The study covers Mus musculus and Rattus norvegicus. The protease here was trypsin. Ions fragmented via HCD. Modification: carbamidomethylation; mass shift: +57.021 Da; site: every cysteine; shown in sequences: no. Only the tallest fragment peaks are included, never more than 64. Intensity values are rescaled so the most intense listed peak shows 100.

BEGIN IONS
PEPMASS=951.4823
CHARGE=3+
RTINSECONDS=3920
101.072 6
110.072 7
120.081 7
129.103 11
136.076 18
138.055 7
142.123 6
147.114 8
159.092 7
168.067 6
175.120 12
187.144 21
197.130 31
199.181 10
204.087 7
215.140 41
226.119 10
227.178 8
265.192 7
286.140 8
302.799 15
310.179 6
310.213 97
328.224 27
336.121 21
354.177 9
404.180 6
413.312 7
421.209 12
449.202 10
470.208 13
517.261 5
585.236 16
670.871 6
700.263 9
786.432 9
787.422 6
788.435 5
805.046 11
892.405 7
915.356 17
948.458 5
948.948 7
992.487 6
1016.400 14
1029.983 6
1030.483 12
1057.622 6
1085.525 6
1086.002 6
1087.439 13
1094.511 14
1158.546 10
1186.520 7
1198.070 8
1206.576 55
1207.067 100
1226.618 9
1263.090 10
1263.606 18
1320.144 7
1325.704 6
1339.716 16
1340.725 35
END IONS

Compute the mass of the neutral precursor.
2851.425 Da, found by subtracting 1.00728 from the m/z and multiplying the difference by 3.

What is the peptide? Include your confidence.
ITILPQQYLRPVEDVATSQDDCYK, firm

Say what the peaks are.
[(101.072, "Q immonium"), (129.103, "y1-H2O"), (136.076, "Y immonium"), (147.114, "y1"), (187.144, "a2"), (197.130, "b2-H2O"), (199.181, "IL-CO internal"), (215.140, "b2"), (226.119, "PQ internal"), (227.178, "IL internal"), (286.140, "DVA internal"), (310.179, "y2"), (310.213, "b3-H2O"), (328.224, "b3"), (354.177, "PQQ internal"), (470.208, "y3"), (585.236, "y4"), (700.263, "y5"), (786.432, "PQQYLR internal"), (915.356, "y7"), (948.458, "y16 2+"), (1016.400, "y8"), (1029.983, "y17 2+"), (1030.483, "y17 2+ 13C"), (1087.439, "y9"), (1186.520, "y10"), (1198.070, "y20-NH3 2+"), (1206.576, "y20 2+"), (1207.067, "y20 2+ 13C"), (1263.090, "y21 2+"), (1263.606, "b22-NH3 2+")]

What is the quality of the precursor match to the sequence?
From the calculated m/z, 951.4760, an error of +6.6 ppm follows.